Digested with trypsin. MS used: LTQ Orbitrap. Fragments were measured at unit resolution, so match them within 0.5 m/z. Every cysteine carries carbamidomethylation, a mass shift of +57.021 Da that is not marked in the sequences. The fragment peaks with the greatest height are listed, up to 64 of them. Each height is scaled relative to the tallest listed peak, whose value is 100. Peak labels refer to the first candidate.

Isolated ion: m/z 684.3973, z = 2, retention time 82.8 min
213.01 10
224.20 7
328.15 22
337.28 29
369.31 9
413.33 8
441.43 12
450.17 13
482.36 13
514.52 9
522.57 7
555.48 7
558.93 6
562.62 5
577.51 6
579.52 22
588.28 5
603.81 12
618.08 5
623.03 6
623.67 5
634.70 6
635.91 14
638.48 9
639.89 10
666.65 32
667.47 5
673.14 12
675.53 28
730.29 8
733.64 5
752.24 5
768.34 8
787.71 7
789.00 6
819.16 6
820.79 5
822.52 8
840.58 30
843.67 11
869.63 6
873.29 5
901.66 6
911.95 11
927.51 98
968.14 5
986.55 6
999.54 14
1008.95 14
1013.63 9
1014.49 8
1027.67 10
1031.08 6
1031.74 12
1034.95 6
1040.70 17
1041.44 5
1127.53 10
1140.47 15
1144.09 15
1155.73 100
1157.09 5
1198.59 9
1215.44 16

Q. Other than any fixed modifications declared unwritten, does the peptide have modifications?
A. Yes, this peptide carries a heavy SILAC label on K12.

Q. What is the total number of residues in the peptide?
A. A total of 12 residues.

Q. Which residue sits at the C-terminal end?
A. Lysine (K)

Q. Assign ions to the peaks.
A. y2 +AK[Label:13C(6)] 224.20; y3 +L 337.28; y4 +I 450.17; y5 +E 579.52; y7 +NF 840.58; y8 +S 927.51; y9 +L 1040.70; y10 +D 1155.73; b2 +VL 213.01; b3 +D 328.15; b4 +L 441.43; b9 1031.74; y7-18 822.52; b8-17 901.66; b9-18 1013.63; b10-17 1127.53; b11-17 1198.59; a4 413.33; p-18^2 675.53

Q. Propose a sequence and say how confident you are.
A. VLDLSNFEILAK[Label:13C(6)] (99%)

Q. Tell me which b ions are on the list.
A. b2, b3, b4 and b9.

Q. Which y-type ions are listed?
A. y2, y3, y4, y5, y7, y8, y9 and y10.

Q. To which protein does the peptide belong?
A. Dual E2 ubiquitin-conjugating enzyme/E3 ubiquitin-protein ligase BIRC6 (Birc6, O88738), residues 918 to 929.